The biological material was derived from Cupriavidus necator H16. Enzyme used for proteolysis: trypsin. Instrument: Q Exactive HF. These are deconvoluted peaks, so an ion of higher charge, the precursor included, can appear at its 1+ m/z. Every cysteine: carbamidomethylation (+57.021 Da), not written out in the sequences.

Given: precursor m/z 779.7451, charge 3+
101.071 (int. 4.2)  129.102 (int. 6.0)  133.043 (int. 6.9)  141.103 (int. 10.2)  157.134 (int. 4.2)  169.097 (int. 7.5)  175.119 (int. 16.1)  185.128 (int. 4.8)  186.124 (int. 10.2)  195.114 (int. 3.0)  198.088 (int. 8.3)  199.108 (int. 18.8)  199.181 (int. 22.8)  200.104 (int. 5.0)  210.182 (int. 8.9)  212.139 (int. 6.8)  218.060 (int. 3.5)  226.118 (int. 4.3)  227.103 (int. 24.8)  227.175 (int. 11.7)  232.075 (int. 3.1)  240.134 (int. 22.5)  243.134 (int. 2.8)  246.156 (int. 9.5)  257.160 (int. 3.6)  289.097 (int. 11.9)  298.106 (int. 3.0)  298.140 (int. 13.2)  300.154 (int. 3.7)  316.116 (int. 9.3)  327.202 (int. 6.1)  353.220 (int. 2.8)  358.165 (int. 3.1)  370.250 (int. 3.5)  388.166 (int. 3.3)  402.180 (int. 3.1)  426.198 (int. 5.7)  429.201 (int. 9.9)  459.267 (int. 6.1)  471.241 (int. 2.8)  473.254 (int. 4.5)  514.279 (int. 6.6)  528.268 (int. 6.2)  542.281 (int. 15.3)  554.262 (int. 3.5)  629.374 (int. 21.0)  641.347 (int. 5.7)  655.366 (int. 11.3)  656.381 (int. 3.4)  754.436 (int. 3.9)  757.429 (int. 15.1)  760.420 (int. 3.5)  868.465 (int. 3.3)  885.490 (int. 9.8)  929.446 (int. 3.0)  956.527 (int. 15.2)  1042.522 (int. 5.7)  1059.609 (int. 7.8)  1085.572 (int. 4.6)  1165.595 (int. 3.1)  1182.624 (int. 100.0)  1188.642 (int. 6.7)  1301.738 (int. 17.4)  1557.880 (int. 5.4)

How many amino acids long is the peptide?
Length: 22 residues.

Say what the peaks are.
y1 = 175.119; y2 = 246.156; y4 = 459.267; y6 = 629.374; y7 = 757.429; y8 = 885.490; y9 = 956.527; y10 = 1085.572; y11 = 1182.624; b2 = 227.175; b4 = 471.241; b5 = 542.281; b6 = 655.366; b7 = 754.436; b10 = 1042.522; y8-NH3 = 868.465; y11-NH3 = 1165.595; a2 = 199.181; internal AI-CO = 157.134; internal AI = 185.128; internal PE-CO = 199.108; internal AQ = 200.104; internal GC = 218.060; internal PE = 227.103; internal CA = 232.075; internal IE = 243.134; internal GCA = 289.097; internal EDA-H2O = 298.106; internal PEA = 298.140; internal DAI = 300.154; internal EDA = 316.116; internal LNV = 327.202; internal VGCA = 388.166; internal GCAI = 402.180; internal PEAQ = 426.198; immonium Q = 101.071; immonium C(cam) = 133.043

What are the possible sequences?
LIEDAIVGCAIPEAQQGLNVAR
Est. probability: 99%

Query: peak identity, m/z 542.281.
Ion: b5. m/z: 542.281. Corresponds to the first 5 residues (LIEDA), charge 1+.

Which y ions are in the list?
y1, y2, y4, y6, y7, y8, y9, y10 and y11.

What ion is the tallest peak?
What appears at m/z 1182.624 is y11, namely the last 11 residues (PEAQQGLNVAR), charge 1+.